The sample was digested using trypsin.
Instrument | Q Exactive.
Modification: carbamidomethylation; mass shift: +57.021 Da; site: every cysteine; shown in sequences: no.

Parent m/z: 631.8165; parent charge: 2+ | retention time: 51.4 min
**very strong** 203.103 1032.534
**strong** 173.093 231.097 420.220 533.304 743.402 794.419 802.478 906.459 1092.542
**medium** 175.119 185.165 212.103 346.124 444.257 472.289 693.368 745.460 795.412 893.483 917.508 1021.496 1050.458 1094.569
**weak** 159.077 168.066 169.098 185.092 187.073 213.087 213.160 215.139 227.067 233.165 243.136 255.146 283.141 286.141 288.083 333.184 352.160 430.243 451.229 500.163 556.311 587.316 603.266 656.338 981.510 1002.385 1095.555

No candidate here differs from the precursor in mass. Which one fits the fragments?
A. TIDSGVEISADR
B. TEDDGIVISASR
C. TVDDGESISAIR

TEDDGIVISASR, option B. Matched b and y ion counts: 2 for A, 10 for B and 1 for C.

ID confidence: 99%
Labelled peaks:
m/z 159.077: internal SA
m/z 175.119: y1
m/z 185.165: internal IV-CO
m/z 203.103: a2
m/z 213.087: b2-H2O
m/z 213.160: internal IV
m/z 231.097: b2
m/z 286.141: internal DGI
m/z 288.083: internal DDG
m/z 333.184: y3
m/z 346.124: b3
m/z 420.220: y4
m/z 500.163: b5-H2O
m/z 533.304: y5
m/z 745.460: y7
m/z 802.478: y8
m/z 917.508: y9
m/z 1032.534: y10